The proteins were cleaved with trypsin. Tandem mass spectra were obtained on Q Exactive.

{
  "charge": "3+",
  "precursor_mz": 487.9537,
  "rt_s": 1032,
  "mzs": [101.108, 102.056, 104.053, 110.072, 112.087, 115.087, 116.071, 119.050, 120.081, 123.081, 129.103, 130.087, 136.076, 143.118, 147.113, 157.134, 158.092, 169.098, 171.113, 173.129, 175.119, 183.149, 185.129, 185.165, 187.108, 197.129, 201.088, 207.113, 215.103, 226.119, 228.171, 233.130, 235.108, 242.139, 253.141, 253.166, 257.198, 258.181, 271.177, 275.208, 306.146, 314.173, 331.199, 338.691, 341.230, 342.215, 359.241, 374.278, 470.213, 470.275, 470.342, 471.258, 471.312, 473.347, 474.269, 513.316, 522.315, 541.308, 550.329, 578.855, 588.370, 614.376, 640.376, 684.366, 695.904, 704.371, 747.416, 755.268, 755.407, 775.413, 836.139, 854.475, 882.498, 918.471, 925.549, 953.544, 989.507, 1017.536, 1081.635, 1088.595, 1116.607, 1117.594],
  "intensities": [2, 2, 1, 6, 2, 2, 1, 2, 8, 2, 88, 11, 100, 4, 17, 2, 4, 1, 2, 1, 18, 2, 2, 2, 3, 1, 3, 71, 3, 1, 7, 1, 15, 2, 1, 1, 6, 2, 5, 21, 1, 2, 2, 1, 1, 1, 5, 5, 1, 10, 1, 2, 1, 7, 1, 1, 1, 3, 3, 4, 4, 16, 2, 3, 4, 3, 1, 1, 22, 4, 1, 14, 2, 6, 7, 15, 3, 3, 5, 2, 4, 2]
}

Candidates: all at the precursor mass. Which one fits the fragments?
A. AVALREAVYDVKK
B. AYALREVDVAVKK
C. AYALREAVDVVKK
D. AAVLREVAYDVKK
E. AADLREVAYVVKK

Best fit: C
Ion types: b and y; matched: 6 for A, 12 for B, 14 for C, 5 for D and 7 for E.

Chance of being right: 0.99
Fragment ions: 147.113 [y1], 275.208 [y2], 374.278 [y3], 473.347 [y4], 588.370 [y5], 522.315 [y9²⁺], 578.855 [y10²⁺], 614.376 [y11²⁺], 695.904 [y12²⁺], 235.108 [b2], 306.146 [b3], 704.371 [b6], 775.413 [b7], 989.507 [b9], 129.103 [y1-H2O], 130.087 [y1-NH3], 257.198 [y2-H2O], 258.181 [y2-NH3], 513.316 [y9-H2O²⁺], 207.113 [a2], 747.416 [a7], 143.118 [int AV-CO], 157.134 [int AL-CO], 171.113 [int AV], 185.129 [int AL], 187.108 [int VD-CO], 201.088 [int EA], 215.103 [int VD], 228.171 [int VK], 314.173 [int VDV], 341.230 [int ALR], 470.275 [int ALRE], 101.108 [imm. K], 102.056 [imm. E], 112.087 [imm. R-NH3], 136.076 [imm. Y]